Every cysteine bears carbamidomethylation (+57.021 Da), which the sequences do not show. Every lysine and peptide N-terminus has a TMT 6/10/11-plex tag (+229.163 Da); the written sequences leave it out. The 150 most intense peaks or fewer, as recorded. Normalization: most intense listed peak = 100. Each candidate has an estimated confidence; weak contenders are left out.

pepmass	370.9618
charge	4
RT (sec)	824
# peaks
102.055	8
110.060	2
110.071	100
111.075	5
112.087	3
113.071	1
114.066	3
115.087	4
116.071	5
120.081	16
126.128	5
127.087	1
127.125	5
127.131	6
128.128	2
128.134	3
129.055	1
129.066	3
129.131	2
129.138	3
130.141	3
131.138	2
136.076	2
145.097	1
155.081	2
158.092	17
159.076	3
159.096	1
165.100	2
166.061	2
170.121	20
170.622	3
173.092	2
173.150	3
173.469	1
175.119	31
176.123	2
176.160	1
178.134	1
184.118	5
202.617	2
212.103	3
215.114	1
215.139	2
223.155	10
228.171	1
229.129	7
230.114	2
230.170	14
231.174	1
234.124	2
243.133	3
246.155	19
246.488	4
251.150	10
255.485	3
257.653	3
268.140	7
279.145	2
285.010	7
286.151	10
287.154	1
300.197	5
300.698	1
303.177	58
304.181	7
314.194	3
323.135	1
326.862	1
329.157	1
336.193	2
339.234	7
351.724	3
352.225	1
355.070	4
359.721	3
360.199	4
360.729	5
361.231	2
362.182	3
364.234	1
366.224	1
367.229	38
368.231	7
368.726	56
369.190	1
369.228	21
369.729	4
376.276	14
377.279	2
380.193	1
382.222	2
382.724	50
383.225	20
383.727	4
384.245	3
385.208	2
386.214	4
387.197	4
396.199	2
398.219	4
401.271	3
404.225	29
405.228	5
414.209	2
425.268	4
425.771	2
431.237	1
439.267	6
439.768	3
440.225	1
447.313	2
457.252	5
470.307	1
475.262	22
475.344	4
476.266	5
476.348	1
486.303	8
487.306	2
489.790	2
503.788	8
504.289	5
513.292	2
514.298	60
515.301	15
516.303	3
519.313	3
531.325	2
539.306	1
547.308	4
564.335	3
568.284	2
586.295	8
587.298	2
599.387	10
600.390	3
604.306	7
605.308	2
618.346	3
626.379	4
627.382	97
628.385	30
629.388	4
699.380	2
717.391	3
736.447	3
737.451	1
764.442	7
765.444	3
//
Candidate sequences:
* HFLHLEATGAR (confidence 0.99)
Modifications: only the fixed ones; Chemical formula: C64[13C]4H106N19[15N]O17; Theoretical neutral mass: 1479.8149 Da; Error: +2.1 ppm; Explained intensity: 77%; Bond coverage: 10 of 10; Source protein: Putative cleft lip and palate protein (CTHT_0028230, G0S7I2); Protein positions: 259-269; Protein's organism: Chaetomium thermophilum; Order taken from the database: none
Fragment annotation: [(102.055, "imm E"), (110.071, "imm H"), (111.075, "imm H 13C"), (112.087, "imm R-NH3"), (120.081, "imm F"), (126.128, "reporter"), (127.125, "reporter"), (127.131, "reporter"), (128.128, "reporter"), (128.134, "reporter"), (129.066, "GA internal"), (129.131, "reporter"), (129.138, "reporter"), (130.141, "reporter"), (131.138, "reporter"), (145.097, "AT-CO internal"), (155.081, "AT-H2O internal"), (158.092, "y1-NH3"), (159.076, "TG internal"), (159.096, "y1-NH3 13C"), (173.092, "AT internal"), (175.119, "y1"), (176.123, "y1 13C"), (184.118, "b1++"), (202.617, "y4++"), (212.103, "ATG-H2O internal"), (215.139, "LE-CO internal"), (223.155, "LH-CO internal"), (229.129, "y2-NH3"), (230.114, "ATG internal"), (230.170, "cleaved tag"), (231.174, "cleaved tag 13C"), (243.133, "LE internal"), (246.155, "y2"), (251.150, "LH internal"), (255.485, "b4+++"), (257.653, "b2++"), (286.151, "y3-NH3"), (287.154, "y3-NH3 13C"), (303.177, "y3"), (304.181, "y3 13C"), (314.194, "b3++"), (336.193, "b6+++"), (339.234, "a1"), (362.182, "HLE-H2O internal"), (364.234, "LHL internal"), (367.229, "b1"), (368.231, "b1 13C"), (380.193, "HLE internal"), (382.724, "b4++"), (383.225, "b4++ 13C"), (383.727, "b4++ 13C2"), (386.214, "y4-H2O"), (387.197, "y4-NH3"), (398.219, "FLH internal"), (404.225, "y4"), (405.228, "y4 13C"), (439.267, "b5++"), (439.768, "b5++ 13C"), (457.252, "y5-H2O"), (475.262, "y5"), (476.266, "y5 13C"), (486.303, "a2"), (487.306, "a2 13C"), (503.788, "b6++"), (504.289, "b6++ 13C"), (514.298, "b2"), (515.301, "b2 13C"), (516.303, "b2 13C2"), (539.306, "b7++"), (586.295, "y6-H2O"), (587.298, "y6-H2O 13C"), (599.387, "a3"), (600.390, "a3 13C"), (604.306, "y6"), (605.308, "y6 13C"), (618.346, "b9++"), (627.382, "b3"), (628.385, "b3 13C"), (629.388, "b3 13C2"), (699.380, "y7-H2O"), (717.391, "y7"), (736.447, "a4"), (737.451, "a4 13C"), (764.442, "b4"), (765.444, "b4 13C")]

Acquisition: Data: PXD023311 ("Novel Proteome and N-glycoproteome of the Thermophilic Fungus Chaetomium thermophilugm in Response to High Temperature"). This one is from Thermochaetoides thermophila. Sample details: strain: CGMCC 3.17990; material: mycelium; medium: CCM medium; time: 3 days growth; temperature: 30, 50 and 55 °C mixed in one TMT set; fraction: 15. The digest was prepared with trypsin. Fragmentation: HCD; instrument: Q Exactive Plus.